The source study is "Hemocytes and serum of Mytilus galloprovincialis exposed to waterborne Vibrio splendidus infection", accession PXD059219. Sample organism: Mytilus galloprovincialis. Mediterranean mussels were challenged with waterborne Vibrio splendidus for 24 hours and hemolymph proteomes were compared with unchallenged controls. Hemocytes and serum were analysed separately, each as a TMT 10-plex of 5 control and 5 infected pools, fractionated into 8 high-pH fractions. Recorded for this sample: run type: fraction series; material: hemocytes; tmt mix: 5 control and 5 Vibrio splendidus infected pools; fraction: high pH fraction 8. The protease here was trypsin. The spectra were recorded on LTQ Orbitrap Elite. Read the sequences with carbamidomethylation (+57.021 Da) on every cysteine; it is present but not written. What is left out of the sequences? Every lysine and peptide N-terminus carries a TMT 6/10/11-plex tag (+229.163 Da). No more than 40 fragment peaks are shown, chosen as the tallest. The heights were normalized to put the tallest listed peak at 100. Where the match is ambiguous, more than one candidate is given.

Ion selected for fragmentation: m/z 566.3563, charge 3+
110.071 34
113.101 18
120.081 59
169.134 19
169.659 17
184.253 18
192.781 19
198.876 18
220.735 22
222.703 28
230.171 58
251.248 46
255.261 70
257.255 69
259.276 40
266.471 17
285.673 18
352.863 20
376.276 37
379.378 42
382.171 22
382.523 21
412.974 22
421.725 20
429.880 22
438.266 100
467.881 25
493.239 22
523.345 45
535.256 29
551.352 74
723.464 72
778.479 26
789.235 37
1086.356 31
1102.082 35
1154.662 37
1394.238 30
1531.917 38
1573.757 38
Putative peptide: AHLINPVSLFK
Chance of being right: 0.99
Share of listed intensity explained: 36% | Taxon: Mytilus galloprovincialis | Measured neutral mass: 1696.047 Da | Stretches of unproven order: A1-H2, I4-N5, P6-V7, S8-L9
Fragment matches: 438.266 = b2, 551.352 = b3, 723.464 = y4, 120.081 = imm F, 230.171 = whole tag, 523.345 = y2, 376.276 = y1, 110.071 = imm H, 778.479 = b5